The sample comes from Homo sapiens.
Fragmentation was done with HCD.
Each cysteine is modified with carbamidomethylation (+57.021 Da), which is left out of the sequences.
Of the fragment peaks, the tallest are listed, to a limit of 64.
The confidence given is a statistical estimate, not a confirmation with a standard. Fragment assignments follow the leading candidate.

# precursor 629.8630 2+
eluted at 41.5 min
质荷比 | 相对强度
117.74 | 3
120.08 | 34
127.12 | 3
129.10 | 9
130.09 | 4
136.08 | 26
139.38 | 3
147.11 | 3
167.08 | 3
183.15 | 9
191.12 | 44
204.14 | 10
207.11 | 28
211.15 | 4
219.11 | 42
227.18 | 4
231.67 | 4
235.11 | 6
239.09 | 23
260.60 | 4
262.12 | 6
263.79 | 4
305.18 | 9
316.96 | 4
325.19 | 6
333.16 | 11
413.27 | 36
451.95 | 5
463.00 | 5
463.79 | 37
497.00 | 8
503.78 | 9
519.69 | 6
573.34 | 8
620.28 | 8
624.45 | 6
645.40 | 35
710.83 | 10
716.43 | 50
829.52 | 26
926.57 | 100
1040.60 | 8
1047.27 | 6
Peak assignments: y1 at 147.11; y2 at 204.14; y3 at 305.18; y7 at 645.40; y8 at 716.43; y9 at 829.52; y10 at 926.57; y10++ at 463.79; b2 at 219.11; b3 at 333.16; y1-H2O at 129.10; y1-NH3 at 130.09; a2 at 191.12; int PL-CO at 183.15; int PL at 211.15; int LL at 227.18; int FN at 262.12; int NPL at 325.19; immonium F at 120.08
Peptide call: AFNPLAGGLLTGK
Confidence: 99%
Chemical formula: C58H95N15O16
Calculated mass: 1257.7081 Da
Precursor error: +2.6 ppm
Share of listed intensity explained: 66%
Organism: Homo sapiens